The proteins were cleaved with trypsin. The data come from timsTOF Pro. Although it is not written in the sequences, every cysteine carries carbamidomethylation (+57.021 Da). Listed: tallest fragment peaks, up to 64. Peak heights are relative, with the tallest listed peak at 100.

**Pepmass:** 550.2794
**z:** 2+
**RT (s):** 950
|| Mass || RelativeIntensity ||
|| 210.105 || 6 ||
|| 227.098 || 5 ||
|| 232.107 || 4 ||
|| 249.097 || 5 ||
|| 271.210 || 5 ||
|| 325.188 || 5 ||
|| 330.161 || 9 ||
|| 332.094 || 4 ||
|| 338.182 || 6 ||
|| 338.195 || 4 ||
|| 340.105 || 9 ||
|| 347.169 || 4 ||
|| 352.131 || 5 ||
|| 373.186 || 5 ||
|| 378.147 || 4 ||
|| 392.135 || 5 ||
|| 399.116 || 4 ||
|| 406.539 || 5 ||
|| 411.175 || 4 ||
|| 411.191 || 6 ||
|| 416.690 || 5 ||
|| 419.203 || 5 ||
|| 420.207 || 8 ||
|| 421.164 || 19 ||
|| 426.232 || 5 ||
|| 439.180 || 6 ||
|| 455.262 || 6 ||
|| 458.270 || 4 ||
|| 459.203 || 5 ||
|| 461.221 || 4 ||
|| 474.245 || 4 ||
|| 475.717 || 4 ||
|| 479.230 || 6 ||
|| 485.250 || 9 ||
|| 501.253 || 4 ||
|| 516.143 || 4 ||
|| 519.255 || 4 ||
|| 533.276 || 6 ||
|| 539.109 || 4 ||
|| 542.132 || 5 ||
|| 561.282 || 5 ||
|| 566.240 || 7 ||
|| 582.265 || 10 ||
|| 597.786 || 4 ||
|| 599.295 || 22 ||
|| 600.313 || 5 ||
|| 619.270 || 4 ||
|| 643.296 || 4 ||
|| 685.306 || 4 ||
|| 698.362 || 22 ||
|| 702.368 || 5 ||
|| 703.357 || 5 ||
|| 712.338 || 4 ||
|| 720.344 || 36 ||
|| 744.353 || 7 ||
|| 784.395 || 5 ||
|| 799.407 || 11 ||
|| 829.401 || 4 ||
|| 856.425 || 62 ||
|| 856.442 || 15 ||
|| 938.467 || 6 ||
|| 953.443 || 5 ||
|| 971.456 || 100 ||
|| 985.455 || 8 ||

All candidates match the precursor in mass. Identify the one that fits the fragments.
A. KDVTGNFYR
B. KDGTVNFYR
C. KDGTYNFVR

(B)

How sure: 0.99
Peak assignments:
338.182 → y2
420.207 → y7-NH3++
485.250 → y3
582.265 → y4-NH3
599.295 → y4
698.362 → y5
799.407 → y6
856.425 → y7
953.443 → y8-H2O
971.456 → y8